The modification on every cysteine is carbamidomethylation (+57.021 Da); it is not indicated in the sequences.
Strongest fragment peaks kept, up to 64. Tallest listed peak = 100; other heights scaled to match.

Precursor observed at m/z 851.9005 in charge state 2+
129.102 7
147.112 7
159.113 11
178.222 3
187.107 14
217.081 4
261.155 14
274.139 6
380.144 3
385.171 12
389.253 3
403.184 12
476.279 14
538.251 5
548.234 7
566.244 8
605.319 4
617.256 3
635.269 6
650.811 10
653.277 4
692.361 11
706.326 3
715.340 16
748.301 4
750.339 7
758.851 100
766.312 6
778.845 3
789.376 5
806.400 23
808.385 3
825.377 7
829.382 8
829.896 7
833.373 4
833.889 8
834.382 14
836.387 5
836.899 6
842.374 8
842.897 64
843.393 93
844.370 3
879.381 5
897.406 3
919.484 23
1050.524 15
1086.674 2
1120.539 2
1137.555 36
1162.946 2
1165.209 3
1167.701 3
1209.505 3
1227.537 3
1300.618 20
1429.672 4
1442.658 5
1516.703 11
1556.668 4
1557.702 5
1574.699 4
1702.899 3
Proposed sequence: SVSEYSMLNSESKNK, 0.99
Modified residues: none
Mass error: -0.9 ppm
Matched intensity: 86%
Backbone bonds with an ion: 14 of 14
Residues whose order the peaks leave open: none
Fragment ions:
147.112: y1+
261.155: y2+
389.253: y3+
476.279: y4+
605.319: y5+
692.361: y6+
806.400: y7+
919.484: y8+
1050.524: y9+
1137.555: y10+
1300.618: y11+
650.811: y11++
1429.672: y12+
715.340: y12++
1516.703: y13+
758.851: y13++
808.385: y14++
187.107: b2+
274.139: b3+
403.184: b4+
566.244: b5+
653.277: b6+
897.406: b8+
1227.537: b11+
1442.658: b13+
1556.668: b14+
778.845: b14++
129.102: y1-H2O+
789.376: y7-NH3+
1120.539: y10-NH3+
706.326: y12-H2O++
750.339: y13-NH3++
385.171: b4-H2O+
548.234: b5-H2O+
635.269: b6-H2O+
766.312: b7-H2O+
879.381: b8-H2O+
1209.505: b11-H2O+
159.113: a2+
538.251: a5+
842.897: precursor-H2O++
843.393: precursor-NH3++
217.081: SE internal
380.144: SEY internal

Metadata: Sample details: run type: standard. The method of fragmentation was HCD. Material: synthetic peptides.